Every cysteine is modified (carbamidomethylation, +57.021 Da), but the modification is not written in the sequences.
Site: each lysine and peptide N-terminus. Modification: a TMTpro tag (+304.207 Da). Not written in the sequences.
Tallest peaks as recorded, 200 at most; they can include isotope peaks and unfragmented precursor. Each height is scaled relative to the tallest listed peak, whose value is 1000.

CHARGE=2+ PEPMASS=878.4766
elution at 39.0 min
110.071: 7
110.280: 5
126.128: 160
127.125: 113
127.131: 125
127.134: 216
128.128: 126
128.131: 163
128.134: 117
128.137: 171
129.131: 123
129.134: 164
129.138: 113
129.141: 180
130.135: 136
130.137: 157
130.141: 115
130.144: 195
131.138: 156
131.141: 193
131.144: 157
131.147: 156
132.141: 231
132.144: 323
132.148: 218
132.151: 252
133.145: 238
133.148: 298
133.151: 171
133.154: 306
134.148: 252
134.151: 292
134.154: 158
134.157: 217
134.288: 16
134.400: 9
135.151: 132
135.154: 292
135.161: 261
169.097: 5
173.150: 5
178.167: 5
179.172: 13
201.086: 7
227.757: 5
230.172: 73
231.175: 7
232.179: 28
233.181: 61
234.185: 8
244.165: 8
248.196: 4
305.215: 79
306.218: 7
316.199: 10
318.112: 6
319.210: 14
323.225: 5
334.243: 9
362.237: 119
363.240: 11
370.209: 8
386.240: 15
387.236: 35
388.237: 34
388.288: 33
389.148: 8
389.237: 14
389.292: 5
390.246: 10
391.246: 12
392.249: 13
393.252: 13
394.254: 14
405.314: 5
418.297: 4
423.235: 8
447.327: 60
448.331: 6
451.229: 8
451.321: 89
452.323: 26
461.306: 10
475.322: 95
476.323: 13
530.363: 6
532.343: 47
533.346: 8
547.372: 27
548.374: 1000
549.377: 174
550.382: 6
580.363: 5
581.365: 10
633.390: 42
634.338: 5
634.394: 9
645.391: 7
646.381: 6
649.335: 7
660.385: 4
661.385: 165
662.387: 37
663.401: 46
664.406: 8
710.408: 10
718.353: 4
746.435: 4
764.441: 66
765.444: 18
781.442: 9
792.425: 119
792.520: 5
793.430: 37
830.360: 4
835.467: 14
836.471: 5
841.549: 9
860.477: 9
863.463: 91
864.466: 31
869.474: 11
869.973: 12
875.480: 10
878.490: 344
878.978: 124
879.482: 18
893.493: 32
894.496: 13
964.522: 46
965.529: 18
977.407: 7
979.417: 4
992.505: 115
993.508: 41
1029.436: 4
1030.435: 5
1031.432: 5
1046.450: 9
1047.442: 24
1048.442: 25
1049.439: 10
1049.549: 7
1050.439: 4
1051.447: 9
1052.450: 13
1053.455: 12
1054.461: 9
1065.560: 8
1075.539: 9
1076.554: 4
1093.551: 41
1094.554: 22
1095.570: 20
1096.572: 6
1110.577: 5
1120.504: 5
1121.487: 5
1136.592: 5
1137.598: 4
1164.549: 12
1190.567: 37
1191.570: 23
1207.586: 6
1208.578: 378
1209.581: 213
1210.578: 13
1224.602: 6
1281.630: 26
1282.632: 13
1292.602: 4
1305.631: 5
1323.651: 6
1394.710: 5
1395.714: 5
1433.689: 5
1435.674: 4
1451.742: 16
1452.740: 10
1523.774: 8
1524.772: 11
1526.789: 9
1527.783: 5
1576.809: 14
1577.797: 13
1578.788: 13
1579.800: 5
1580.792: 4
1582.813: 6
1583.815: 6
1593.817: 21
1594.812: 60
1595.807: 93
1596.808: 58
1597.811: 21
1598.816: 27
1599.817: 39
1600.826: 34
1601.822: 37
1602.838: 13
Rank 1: GGILDGEM[Oxidation]DPK
Est. probability: 80%
Could also be: GIGLDGEM[Oxidation]DPK, 15%
The peaks leave doubt about the order of one residue pair.
Peak assignments under the best match:
126.128 tag reporter
127.125 tag reporter
127.131 tag reporter
127.134 tag reporter
128.128 tag reporter
128.131 tag reporter
128.134 tag reporter
128.137 tag reporter
129.131 tag reporter
129.134 tag reporter
129.138 tag reporter
129.141 tag reporter
130.135 tag reporter
130.137 tag reporter
130.141 tag reporter
130.144 tag reporter
131.138 tag reporter
131.141 tag reporter
131.144 tag reporter
131.147 tag reporter
132.141 tag reporter
132.144 tag reporter
132.148 tag reporter
132.151 tag reporter
133.145 tag reporter
133.148 tag reporter
133.151 tag reporter
133.154 tag reporter
134.148 tag reporter
134.151 tag reporter
134.154 tag reporter
134.157 tag reporter
135.151 tag reporter
135.154 tag reporter
135.161 tag reporter
305.215 cleaved tag
306.218 cleaved tag M+1
334.243 a1
362.237 b1
363.240 b1 M+1
451.321 y1
452.323 y1 M+1
530.363 y2-H2O
532.343 b3
533.346 b3 M+1
548.374 y2
549.377 y2 M+1
550.382 y2 M+2
645.391 y3-H2O
646.381 y3-NH3
663.401 y3
664.406 y3 M+1
746.435 y4-CH4SO
792.425 y4-H2O
793.430 y4-H2O M+1
869.474 prec-H2O(2+)
869.973 prec-H2O(2+) M+1
875.480 y5-CH4SO
1065.560 a8
1075.539 b8-H2O
1093.551 b8
1094.554 b8 M+1
1190.567 b9-H2O
1191.570 b9-H2O M+1
1207.586 y8-NH3
1208.578 b9
1209.581 b9 M+1
1210.578 b9 M+2
1224.602 y8
1305.631 b10
1394.710 y10
1395.714 y10 M+1

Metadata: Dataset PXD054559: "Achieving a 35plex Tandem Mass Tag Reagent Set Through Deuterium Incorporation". Source species: Homo sapiens. Sample conditions: material: cells. The proteins underwent trypsin digestion. Fragmentation: HCD.